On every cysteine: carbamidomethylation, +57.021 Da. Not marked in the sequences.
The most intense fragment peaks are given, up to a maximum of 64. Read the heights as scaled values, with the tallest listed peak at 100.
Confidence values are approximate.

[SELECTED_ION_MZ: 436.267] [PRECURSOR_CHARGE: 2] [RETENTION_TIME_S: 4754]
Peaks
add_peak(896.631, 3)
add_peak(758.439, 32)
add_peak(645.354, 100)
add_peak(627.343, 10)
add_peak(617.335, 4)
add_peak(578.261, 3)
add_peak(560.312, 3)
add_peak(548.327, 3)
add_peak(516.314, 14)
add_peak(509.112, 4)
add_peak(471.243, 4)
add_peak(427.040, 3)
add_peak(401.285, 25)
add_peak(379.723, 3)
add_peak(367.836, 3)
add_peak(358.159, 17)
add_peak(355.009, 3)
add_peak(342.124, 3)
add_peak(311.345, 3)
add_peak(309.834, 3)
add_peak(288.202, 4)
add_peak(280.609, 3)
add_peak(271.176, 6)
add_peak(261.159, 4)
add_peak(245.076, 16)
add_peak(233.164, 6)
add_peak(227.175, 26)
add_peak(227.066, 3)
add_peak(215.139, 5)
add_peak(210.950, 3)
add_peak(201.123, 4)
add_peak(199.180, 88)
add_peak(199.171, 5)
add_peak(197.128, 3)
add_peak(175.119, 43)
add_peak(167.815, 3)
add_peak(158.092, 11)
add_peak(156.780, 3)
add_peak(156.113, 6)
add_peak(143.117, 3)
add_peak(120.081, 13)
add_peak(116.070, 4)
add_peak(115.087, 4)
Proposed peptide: LLEDLLR (35%); LLEDLIR (30%); ILEDLIR (30%)
I/L variants: identical fragment masses.
Peak identities, taking the likeliest candidate:
645.354  y5+
199.180  a2+
175.119  y1+
758.439  y6+
227.175  b2+
401.285  y3+
358.159  int. LED
245.076  int. ED
516.314  y4+
158.092  y1-NH3+
627.343  y5-H2O+
271.176  y2-NH3+
288.202  y2+
471.243  b4+
227.066  int. ED-H2O
379.723  y6++

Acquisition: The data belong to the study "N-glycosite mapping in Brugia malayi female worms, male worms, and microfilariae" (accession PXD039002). Sample source (organism): Brugia malayi. Recorded for this sample: material: whole worms; time: adult female; treatment: PNGase F deglycosylation in 18O water; extract: total tryptic peptides (no enrichment). The protease used was trypsin. The instrument in this experiment was Q Exactive; ions were fragmented by HCD.